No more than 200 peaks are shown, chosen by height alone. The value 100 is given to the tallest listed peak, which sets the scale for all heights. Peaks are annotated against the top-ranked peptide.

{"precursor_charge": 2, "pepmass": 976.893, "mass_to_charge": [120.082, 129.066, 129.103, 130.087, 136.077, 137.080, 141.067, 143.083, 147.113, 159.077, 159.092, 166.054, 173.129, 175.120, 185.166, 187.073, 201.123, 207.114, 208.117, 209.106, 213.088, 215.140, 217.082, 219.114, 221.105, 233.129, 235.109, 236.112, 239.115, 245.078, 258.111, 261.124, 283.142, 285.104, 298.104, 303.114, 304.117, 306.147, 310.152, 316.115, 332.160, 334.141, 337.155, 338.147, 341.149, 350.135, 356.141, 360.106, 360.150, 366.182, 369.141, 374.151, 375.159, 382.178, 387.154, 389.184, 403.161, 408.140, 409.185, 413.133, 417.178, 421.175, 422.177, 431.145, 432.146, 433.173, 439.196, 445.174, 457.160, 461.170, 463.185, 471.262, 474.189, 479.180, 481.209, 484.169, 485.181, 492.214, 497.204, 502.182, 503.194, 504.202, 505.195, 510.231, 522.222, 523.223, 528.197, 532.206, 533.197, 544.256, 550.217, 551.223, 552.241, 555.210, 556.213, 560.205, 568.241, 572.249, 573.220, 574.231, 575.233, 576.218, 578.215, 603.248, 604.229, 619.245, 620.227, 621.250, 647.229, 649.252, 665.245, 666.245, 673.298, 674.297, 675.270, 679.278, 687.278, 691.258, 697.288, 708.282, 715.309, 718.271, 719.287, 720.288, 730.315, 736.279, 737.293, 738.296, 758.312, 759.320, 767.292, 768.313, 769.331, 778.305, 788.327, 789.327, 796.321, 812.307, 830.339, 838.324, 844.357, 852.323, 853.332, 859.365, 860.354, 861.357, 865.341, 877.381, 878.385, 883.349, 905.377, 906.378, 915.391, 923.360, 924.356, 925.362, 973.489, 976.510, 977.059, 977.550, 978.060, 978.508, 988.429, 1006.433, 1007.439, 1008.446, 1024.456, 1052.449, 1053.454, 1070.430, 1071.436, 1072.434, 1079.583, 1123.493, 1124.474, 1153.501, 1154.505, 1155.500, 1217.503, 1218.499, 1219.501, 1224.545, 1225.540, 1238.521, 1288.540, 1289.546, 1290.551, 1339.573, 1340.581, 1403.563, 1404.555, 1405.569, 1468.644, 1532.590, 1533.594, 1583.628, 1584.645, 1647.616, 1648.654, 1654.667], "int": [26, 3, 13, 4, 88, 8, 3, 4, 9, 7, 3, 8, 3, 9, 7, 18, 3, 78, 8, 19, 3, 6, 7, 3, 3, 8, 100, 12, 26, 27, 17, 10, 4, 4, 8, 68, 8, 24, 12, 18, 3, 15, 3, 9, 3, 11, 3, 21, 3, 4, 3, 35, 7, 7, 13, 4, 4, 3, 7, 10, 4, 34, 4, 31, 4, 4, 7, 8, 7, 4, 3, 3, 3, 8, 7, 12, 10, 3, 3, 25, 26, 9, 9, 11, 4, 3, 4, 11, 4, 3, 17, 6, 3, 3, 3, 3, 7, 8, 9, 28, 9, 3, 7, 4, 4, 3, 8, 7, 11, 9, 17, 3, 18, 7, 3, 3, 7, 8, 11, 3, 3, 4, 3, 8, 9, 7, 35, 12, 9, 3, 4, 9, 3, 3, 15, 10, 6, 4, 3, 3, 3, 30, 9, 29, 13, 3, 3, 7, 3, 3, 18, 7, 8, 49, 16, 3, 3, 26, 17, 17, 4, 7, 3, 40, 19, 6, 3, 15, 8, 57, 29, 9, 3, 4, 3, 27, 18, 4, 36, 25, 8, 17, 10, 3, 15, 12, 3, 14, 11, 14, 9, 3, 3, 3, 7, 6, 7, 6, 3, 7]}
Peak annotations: immonium F at 120.08, immonium Y at 136.08, immonium Y isotope at 137.08, internal AA at 143.08, internal AD-CO at 159.08, y1 at 166.05, internal AD at 187.07, a2 at 207.11, a2 isotope at 208.12, internal AH at 209.11, internal DE-CO at 217.08, internal AF at 219.11, b2 at 235.11, b2 isotope at 236.11, y2-CH4SO at 239.12, internal DE at 245.08, internal AAD at 258.11, y2-H2O at 285.10, internal ADE-H2O at 298.10, y2 at 303.11, y2 isotope at 304.12, b3 at 306.15, y3-CH4SO at 310.15, internal ADE at 316.12, internal DAF at 334.14, internal EAH at 338.15, internal ADY at 350.14, y3-H2O at 356.14, internal DED at 360.11, internal AFF at 366.18, y3 at 374.15, internal AADE at 387.15, b4-H2O at 403.16, internal AEAH at 409.19, b4 at 421.18, b4 isotope at 422.18, internal ADED at 431.15, internal ADED isotope at 432.15, y4-CH4SO at 439.20, internal EDAF at 463.19, internal DYAE at 479.18, internal DAFF at 481.21, y4-H2O at 485.18, internal FADY at 497.20, y4 at 503.19, y4 isotope at 504.20, y5-CH4SO at 510.23, a5 at 522.22, b5-H2O at 532.21, b5 at 550.22, b5 isotope at 551.22, y5 at 574.23, y5 isotope at 575.23, b6-H2O at 647.23, b6 at 665.25, b6 isotope at 666.25, y6-CH4SO at 673.30, y6-CH4SO isotope at 674.30, a7 at 708.28, b7-H2O at 718.27, y6-H2O at 719.29, b7 at 736.28, y6 at 737.29, y6 isotope at 738.30, y7-CH4SO at 788.33, y7-CH4SO isotope at 789.33, y7 at 852.32, y7 isotope at 853.33, y8-CH4SO at 859.37, b8-H2O at 865.34, b8 at 883.35, y8 at 923.36, y8 isotope at 924.36, y8 2nd isotope at 925.36, y9-CH4SO at 1006.43, y9-CH4SO isotope at 1007.44, y9-CH4SO 2nd isotope at 1008.45, y9 at 1070.43, y9 isotope at 1071.44, y9 2nd isotope at 1072.43, y10-CH4SO at 1153.50, y10-CH4SO isotope at 1154.51, y10-CH4SO 2nd isotope at 1155.50, y10 at 1217.50, y10 isotope at 1218.50, y10 2nd isotope at 1219.50, y11-CH4SO at 1224.55, y11-CH4SO isotope at 1225.54, y11 at 1288.54, y11 isotope at 1289.55, y11 2nd isotope at 1290.55, y12-CH4SO at 1339.57, y12-CH4SO isotope at 1340.58, y12 at 1403.56, y12 isotope at 1404.56, y12 2nd isotope at 1405.57, y14-CH4SO at 1583.63, y14-CH4SO isotope at 1584.65, y15-CH4SO at 1654.67
Proposed peptides:
  YAADEDAFFADYAEAHM(ox) (firm)
Mods: oxidation on M17 | Chemical formula: C87H113N19O31S | Share of listed intensity explained: 73% | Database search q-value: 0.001 | Precursor neutral mass: 1951.771 Da | Stretches of unproven order: Y1-A2

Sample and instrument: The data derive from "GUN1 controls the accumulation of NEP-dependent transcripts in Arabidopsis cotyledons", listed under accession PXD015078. The sample analysed here came from Arabidopsis thaliana. Sample details: strain: Col-0; genotype: wild type; material: seedlings (cotyledons); treatment: lincomycin; time: 6 days after sowing; extract: soluble protein fraction. Proteolysis was carried out with trypsin. Run on Q Exactive.